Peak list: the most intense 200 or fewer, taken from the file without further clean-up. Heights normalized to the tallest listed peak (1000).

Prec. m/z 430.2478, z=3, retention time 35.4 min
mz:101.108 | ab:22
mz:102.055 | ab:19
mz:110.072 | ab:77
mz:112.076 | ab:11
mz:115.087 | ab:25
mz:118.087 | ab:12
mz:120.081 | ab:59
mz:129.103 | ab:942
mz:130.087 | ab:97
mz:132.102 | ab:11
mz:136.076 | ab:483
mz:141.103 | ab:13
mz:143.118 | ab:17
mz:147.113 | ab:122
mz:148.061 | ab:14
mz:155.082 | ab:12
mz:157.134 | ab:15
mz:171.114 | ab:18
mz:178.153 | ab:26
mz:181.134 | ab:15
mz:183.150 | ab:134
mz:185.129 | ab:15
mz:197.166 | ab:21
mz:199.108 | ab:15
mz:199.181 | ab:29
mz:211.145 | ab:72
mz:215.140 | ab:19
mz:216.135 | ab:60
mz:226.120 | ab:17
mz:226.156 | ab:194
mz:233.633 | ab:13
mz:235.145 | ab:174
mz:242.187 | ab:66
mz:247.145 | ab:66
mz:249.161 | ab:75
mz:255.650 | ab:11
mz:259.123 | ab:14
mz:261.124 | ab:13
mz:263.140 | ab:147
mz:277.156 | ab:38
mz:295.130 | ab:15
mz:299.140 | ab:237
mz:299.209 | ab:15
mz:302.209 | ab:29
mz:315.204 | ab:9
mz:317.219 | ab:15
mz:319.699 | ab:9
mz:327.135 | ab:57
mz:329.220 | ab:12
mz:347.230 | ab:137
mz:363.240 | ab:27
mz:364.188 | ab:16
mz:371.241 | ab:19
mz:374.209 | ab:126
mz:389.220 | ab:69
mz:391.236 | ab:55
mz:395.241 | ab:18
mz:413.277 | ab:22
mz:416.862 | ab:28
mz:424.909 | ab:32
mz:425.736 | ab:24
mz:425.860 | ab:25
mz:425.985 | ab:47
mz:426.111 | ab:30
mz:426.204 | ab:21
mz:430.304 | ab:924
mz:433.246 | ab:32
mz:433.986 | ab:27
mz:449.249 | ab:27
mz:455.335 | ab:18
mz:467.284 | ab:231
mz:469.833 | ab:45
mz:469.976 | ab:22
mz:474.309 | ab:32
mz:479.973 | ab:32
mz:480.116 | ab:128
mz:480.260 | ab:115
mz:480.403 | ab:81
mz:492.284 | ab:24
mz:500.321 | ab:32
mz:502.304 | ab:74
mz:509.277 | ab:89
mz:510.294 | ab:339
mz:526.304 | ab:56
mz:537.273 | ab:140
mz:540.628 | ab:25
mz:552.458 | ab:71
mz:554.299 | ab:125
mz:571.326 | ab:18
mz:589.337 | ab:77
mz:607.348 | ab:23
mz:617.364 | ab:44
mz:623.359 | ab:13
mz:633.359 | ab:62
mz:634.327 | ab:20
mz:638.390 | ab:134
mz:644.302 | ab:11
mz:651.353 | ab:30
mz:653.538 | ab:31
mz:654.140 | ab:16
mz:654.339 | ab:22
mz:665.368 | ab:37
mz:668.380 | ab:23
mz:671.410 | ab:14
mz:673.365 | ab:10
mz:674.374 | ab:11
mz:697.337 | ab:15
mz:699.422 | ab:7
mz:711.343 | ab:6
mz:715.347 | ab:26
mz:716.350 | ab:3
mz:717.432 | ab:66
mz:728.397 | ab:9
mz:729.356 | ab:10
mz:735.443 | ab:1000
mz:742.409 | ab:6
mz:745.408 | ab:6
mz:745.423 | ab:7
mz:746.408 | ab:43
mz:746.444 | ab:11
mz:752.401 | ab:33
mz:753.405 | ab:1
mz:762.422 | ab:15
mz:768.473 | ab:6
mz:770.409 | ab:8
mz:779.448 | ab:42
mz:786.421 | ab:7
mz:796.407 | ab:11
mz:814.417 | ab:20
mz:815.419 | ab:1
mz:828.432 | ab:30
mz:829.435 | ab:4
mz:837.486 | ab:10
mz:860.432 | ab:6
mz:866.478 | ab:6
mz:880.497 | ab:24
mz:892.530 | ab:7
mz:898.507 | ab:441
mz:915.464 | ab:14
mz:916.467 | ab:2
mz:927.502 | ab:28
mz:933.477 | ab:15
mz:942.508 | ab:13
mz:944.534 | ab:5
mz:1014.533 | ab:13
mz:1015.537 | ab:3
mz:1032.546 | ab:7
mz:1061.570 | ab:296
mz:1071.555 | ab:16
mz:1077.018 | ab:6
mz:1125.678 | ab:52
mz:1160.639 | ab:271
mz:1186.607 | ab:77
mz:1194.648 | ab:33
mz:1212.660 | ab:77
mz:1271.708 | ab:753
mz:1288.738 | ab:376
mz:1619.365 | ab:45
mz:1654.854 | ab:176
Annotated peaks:
a1 101.108
y1-18 129.103
y1-17 130.087
imm(Y) 136.076
y1 147.113
b2-17 211.145
y2-18 216.135
int. PK 226.156
int. VY-28 235.145
int. YL-28 249.161
y4^2+ 255.650
int. YP 261.124
int. VY 263.140
int. YL 277.156
int. YY-28 299.140
y5^2+ 319.699
int. YY 327.135
y3-18 329.220
y3 347.230
a3 363.240
int. YLS 364.188
b3-17 374.209
int. YPK 389.220
b3 391.236
int. VYY 426.204
y4-18 492.284
int. PKYL 502.304
y4 510.294
a4 526.304
b4-17 537.273
b4 554.299
int. PKYLS 589.337
a5 623.359
b5-17 634.327
y5 638.390
b5 651.353
y6-18 717.432
y6 735.443
b6-17 762.422
b6 779.448
y7-18 880.497
y7 898.507
b7 942.508
y8 1061.570
y9 1160.639
p 1288.738
Assignment: KVYYPKYLSK - 99%
Modified residues: none | Calculated monoisotopic mass: 1287.7227 Da | Precursor error: -0.9 ppm | Backbone bonds with an ion: 8 of 9 | Source protein: Motile sperm domain-containing protein 2 (MOSPD2, Q8NHP6) | Position in protein: 172-181 | Species: Homo sapiens

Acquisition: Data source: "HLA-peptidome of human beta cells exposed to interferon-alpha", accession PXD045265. Biological source: Homo sapiens. Sample conditions: strain: ECN90 beta-cell line; material: pancreatic beta cells; treatment: interferon-alpha; fraction: even HPLC fractions pool. The peptides under study were measured in the absence of a protease digestion step. Mass spectrometer used: Q Exactive HF.